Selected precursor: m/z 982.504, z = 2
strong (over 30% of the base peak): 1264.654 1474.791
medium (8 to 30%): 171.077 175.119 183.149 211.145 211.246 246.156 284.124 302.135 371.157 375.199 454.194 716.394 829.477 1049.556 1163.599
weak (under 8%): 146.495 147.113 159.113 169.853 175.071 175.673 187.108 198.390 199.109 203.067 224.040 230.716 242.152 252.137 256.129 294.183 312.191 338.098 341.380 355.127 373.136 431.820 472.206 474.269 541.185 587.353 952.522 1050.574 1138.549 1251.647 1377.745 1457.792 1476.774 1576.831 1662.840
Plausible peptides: {"DSVSTPLTNGYIEIVEAR": "confident"}
Elemental formula: C85H138N22O31 | Calculated mass: 1962.9898 Da | Matched intensity: 76% | Backbone bonds with an ion: 14 of 17 | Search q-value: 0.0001 | Source protein: N-acetyl-alpha-D-glucosaminyl L-malate deacetylase 1 (bshB1, P42981) | Position in protein: 186-203 | Observed mass: 1962.993 Da | Order taken from the database: D1-S2, S4-T5, G10-Y11
Fragment ions: 1474.791 = y13, 1264.654 = y11, 284.124 = b3-H2O, 1163.599 = y10, 246.156 = y2, 183.149 = PL-CO internal, 829.477 = y7, 371.157 = b4-H2O, 1049.556 = y9, 302.135 = b3, 375.199 = y3, 716.394 = y6, 175.119 = y1, 211.145 = PL internal, 312.191 = TPL internal, 203.067 = b2, 474.269 = y4, 472.206 = b5-H2O, 587.353 = y5, 1377.745 = y12, 294.183 = TPL-H2O internal, 187.108 = SV internal, 199.109 = TP internal, 175.071 = a2, 159.113 = SV-CO internal

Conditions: Species: Bacillus subtilis subsp. subtilis str. 168. Recorded for this sample: strain: 168. The protein sample was treated with trypsin for digestion. The instrument in this experiment was Q Exactive.